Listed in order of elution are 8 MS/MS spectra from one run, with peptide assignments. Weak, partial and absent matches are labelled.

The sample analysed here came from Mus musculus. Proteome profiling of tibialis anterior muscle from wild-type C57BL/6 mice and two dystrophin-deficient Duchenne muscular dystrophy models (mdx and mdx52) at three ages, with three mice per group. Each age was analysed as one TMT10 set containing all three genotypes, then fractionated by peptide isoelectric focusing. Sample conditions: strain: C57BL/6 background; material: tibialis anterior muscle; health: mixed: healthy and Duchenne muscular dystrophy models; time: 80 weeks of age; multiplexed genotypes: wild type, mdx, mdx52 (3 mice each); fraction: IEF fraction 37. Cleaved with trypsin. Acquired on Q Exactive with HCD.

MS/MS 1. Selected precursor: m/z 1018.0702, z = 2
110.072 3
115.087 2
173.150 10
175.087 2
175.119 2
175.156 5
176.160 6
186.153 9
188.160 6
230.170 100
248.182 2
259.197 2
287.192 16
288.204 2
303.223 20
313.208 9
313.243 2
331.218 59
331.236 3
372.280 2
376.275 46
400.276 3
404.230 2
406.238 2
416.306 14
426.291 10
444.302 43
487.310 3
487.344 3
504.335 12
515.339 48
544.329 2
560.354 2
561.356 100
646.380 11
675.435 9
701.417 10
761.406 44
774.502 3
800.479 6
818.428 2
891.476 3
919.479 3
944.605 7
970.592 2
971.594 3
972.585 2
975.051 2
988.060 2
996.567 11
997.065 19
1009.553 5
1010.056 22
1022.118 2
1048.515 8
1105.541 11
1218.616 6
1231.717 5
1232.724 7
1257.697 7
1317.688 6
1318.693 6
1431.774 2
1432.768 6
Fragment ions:
230.170: cleaved tag
303.223: a1
331.218: b1
376.275: y1
416.306: a2
426.291: b2-H2O
444.302: b2
487.310: y2-H2O
487.344: a3
515.339: b3
544.329: y3-H2O
646.380: b4
701.417: y4-NH3
761.406: b5
800.479: y5-NH3
818.428: b6
891.476: a7
919.479: b7
970.592: y7-NH3
971.594: y7-NH3 isotope
1009.553: precursor-NH3(2+)
1048.515: b8
1105.541: b9
1218.616: b10
1257.697: y10-NH3
1317.688: b11
1318.693: b11 isotope
Sequence: (tmt)-TIAMDGTEGLVRGQ(deam)K(tmt)
Conf.: 0.90
Formula: C81[13C]8H153N21[15N]2O28S
Intensity explained: 61%
Cleavages seen: 12 of 14
Stretches of unproven order: R12-Q14

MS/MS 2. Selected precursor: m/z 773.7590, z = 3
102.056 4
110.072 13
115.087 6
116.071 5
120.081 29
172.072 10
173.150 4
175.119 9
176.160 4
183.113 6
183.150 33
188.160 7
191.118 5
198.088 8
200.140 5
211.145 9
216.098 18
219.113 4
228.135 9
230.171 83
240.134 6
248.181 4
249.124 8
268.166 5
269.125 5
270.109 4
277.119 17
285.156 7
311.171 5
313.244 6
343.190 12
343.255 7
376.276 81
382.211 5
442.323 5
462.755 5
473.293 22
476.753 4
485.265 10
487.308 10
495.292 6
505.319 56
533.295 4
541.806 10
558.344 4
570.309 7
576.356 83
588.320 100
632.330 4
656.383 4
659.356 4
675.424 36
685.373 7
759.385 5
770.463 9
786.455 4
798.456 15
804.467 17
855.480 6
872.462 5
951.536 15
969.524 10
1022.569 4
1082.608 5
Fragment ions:
102.056: E immonium
120.081: F immonium
172.072: GN internal
183.150: PI-CO internal
191.118: AF-CO internal
198.088: NT-H2O internal
200.140: NL-CO internal
211.145: PI internal
216.098: NT internal
219.113: AF internal
228.135: NL internal
230.171: cleaved tag
249.124: FE-CO internal
268.166: PIG internal
277.119: FE internal
285.156: IGN internal
343.190: b4(2+)
376.276: y1
382.211: PIGN internal
473.293: b2
476.753: b7-NH3(2+)
485.265: b7(2+)
487.308: y2-H2O
495.292: PIGNL internal
505.319: y2
533.295: b8-NH3(2+)
541.806: b8(2+)
558.344: y3-H2O
570.309: b3-H2O
576.356: y3
588.320: b3
675.424: y4
685.373: b4
770.463: a5
786.455: y5-H2O
798.456: b5
804.467: y5
855.480: b6
872.462: b14(2+)
951.536: y6
969.524: b7
1022.569: y7
1082.608: b8
Sequence: K(tmt)DDPIGNLNTAFEVAEK(tmt)
Conf.: 0.95
Formula: C97[13C]8H169N23[15N]2O33
Intensity explained: 87%
Cleavages seen: 14 of 16
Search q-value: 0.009
Stretches of unproven order: K1-D2, N9-T10

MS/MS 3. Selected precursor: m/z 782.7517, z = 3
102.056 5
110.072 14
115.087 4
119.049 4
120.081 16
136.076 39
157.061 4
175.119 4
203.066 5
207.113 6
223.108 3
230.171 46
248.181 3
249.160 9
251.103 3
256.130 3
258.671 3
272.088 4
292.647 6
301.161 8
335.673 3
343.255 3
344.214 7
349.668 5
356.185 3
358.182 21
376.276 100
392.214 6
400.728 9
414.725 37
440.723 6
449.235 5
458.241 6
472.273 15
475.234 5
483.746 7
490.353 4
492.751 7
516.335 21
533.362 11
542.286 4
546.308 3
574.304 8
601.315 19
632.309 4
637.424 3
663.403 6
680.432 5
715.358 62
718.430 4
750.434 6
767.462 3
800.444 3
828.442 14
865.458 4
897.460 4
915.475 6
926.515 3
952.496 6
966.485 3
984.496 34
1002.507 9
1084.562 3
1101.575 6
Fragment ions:
102.056: E immonium
120.081: F immonium
136.076: Y immonium
203.066: SD internal
223.108: YS-CO internal
230.171: cleaved tag
251.103: YS internal
258.671: y2-NH3(2+)
344.214: b1
376.276: y1
472.273: b2
516.335: y2-NH3
533.362: y2
601.315: b3
663.403: y3-NH3
680.432: y3
715.358: b4
750.434: y4-NH3
767.462: y4
800.444: a5
828.442: b5
865.458: y5-NH3
897.460: b6-H2O
915.475: b6
952.496: y6-NH3
984.496: b7-H2O
1002.507: b7
1101.575: b8
Sequence: (tmt)-NQENISSVLYSDSFR(cit)K(tmt)
Conf.: 0.90
Formula: C97[13C]8H166N24[15N]2O34
Intensity explained: 67%
Cleavages seen: 12 of 15
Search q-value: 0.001
Stretches of unproven order: L9-D12

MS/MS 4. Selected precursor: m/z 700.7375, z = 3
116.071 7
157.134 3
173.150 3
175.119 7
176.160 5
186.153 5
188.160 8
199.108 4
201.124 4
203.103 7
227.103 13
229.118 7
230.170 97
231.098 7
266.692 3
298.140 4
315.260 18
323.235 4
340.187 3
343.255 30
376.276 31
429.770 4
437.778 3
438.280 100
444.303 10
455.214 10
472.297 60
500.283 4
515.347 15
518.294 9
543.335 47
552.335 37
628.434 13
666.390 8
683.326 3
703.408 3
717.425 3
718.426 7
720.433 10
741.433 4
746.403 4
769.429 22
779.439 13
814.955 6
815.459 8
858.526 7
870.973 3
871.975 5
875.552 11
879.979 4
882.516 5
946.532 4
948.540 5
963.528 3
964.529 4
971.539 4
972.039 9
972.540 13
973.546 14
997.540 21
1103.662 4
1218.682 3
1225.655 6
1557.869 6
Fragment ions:
199.108: PE-CO internal
201.124: LD-CO internal
203.103: SE(me)-CO internal
227.103: PE internal
229.118: LD internal
230.170: cleaved tag
231.098: SE(me) internal
266.692: y2(2+)
298.140: EAP internal
315.260: a1
323.235: y3(2+)
340.187: PEL internal
343.255: b1
376.276: y1
429.770: y5-NH3(2+)
438.280: y5(2+)
444.303: a2
455.214: PELD internal
472.297: b2
500.283: SE(me)LR internal
543.335: b3
552.335: y7(2+)
628.434: y3-NH3
666.390: y9(2+)
683.326: PELDLD internal
741.433: a5
769.429: b5
779.439: y11(2+)
814.955: y12(2+)
815.459: y12(2+) isotope
858.526: y5-NH3
870.973: y13-NH3(2+)
875.552: y5
882.516: b6
973.546: y6-NH3
997.540: b7
1103.662: y7
1218.682: y8
1225.655: b9
1557.869: y11
Sequence: (tmt)-LEAPELDLDSE(me)LRK(tmt)
Conf.: 0.90
Formula: C87[13C]8H160N20[15N]2O30
Intensity explained: 82%
Cleavages seen: 10 of 13
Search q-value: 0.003
Stretches of unproven order: P4-E5, L8-D9, S10-E11

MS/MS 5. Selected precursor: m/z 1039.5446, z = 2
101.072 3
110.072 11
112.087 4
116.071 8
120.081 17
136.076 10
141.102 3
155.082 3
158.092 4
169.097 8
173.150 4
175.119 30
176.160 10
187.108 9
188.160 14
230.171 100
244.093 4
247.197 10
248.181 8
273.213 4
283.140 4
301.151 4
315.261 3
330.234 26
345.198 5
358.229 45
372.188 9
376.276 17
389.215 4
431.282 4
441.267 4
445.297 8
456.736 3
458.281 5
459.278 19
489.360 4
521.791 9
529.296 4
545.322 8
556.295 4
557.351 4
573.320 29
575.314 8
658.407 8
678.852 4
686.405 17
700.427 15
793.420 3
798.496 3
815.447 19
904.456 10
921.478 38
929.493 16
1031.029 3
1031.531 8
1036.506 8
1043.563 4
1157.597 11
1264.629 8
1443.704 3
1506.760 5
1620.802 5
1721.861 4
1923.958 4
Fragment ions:
101.072: Q immonium
112.087: R-NH3 immonium
120.081: F immonium
158.092: y1-NH3
169.097: SV-H2O internal
175.119: y1
187.108: SV internal
230.171: cleaved tag
244.093: EN internal
301.151: y2-NH3
330.234: a1
358.229: b1
372.188: y3-NH3
389.215: y3
431.282: a2
441.267: b2-H2O
459.278: b2
545.322: a3
556.295: b3-NH3
573.320: b3
575.314: y5
658.407: a4
686.405: b4
793.420: y7
815.447: b5
904.456: y8-NH3
921.478: y8
929.493: b6
1031.029: precursor-NH3(2+)
1031.531: precursor-NH3(2+) isotope
1036.506: y9
1157.597: b8
Sequence: (tmt)-QTNLENLDQAFSVAE(me)R
Conf.: 0.90
Formula: C86[13C]4H145N24[15N]O31
Intensity explained: 70%
Cleavages seen: 12 of 15
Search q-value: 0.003
Stretches of unproven order: A10-F11, S12-V13, A14-E15

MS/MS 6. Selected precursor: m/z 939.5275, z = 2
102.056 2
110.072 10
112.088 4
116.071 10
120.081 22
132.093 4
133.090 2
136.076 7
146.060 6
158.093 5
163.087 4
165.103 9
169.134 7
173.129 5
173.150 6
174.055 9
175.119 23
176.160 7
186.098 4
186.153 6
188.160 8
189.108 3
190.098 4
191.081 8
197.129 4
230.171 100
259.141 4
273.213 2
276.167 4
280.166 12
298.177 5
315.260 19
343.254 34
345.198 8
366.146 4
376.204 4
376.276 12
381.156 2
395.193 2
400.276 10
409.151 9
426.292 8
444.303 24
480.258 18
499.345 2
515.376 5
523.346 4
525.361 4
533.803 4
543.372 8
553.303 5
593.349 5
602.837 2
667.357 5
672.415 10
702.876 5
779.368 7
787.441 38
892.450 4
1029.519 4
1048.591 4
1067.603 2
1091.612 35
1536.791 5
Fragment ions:
102.056: E immonium
112.088: R-NH3 immonium
136.076: Y immonium
158.093: y1-NH3
175.119: y1
230.171: cleaved tag
259.141: y2-NH3
276.167: y2
280.166: PVT-H2O internal
298.177: PVT internal
315.260: a1
343.254: b1
426.292: b2-H2O
444.303: b2
515.376: a3
525.361: b3-H2O
543.372: b3
672.415: b4
787.441: b5
1091.612: y9
Sequence: (tmt)-LTVEDPVTVE(me)YITR
Conf.: 0.80
Close rivals: something else - 0.20

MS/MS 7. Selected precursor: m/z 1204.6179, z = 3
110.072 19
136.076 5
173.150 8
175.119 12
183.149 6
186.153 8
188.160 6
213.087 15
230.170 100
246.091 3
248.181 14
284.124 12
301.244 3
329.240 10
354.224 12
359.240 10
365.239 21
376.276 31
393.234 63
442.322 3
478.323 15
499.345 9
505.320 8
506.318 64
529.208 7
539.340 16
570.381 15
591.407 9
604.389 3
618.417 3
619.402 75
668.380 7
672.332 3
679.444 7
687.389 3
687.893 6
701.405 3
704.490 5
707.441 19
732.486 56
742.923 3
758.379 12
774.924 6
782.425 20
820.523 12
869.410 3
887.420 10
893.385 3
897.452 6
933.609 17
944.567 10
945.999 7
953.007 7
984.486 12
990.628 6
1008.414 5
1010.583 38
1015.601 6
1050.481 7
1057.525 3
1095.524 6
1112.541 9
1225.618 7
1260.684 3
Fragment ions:
110.072: H immonium
136.076: Y immonium
175.119: y1
230.170: cleaved tag
301.244: a1
329.240: b1
354.224: b5(2+)
359.240: y3
442.322: b2
499.345: b3
570.381: b4
679.444: a5
701.405: b13(2+)
707.441: b5
820.523: b6
933.609: b7
990.628: b8
Sequence: (tmt)-VLGAHILGPGAGEMVNE(me)AALALEYGASC(cam)E(me)DIAR
Conf.: 0.10
Close rivals: (tmt)-VLGAHILGPGAGEMVNE(me)AALALE(me)YGASC(cam)EDIAR - 0.10; (tmt)-VLGAHILGPGAGEMVNEAALALE(me)YGASC(cam)E(me)DIAR - 0.10; something else - 0.70

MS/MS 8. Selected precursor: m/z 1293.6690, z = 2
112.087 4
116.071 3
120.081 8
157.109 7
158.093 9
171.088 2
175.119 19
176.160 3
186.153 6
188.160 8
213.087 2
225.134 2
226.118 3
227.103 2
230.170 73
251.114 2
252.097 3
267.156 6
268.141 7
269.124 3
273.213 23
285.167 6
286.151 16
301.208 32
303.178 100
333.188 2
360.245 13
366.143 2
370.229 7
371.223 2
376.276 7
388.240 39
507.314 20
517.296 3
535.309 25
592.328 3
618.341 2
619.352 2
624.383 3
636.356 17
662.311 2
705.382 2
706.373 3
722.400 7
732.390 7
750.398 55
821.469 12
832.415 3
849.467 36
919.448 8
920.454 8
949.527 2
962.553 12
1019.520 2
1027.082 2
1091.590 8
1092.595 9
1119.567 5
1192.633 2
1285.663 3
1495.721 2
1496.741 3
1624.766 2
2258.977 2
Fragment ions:
112.087: R-NH3 immonium
120.081: F immonium
157.109: y1-H2O
158.093: y1-NH3
175.119: y1
230.170: cleaved tag
273.213: a1
285.167: y2-H2O
286.151: y2-NH3
301.208: b1
303.178: y2
360.245: a2
370.229: b2-H2O
388.240: b2
507.314: a3
517.296: b3-H2O
535.309: b3
618.341: b4-H2O
636.356: b4
662.311: y5
722.400: a5
732.390: b5-H2O
750.398: b5
821.469: a6
832.415: y7
849.467: b6
919.448: y8
920.454: y8 isotope
962.553: b7
1091.590: b8
1092.595: b8 isotope
1119.567: y10
1192.633: b9
1624.766: y14
Sequence: (tmt)-ASFTNVIETQFTVSGLTE(me)DQR
Conf.: 0.75
Close rivals: (tmt)-ASFTNVIETQFTVSGLTED(me)QR - 0.15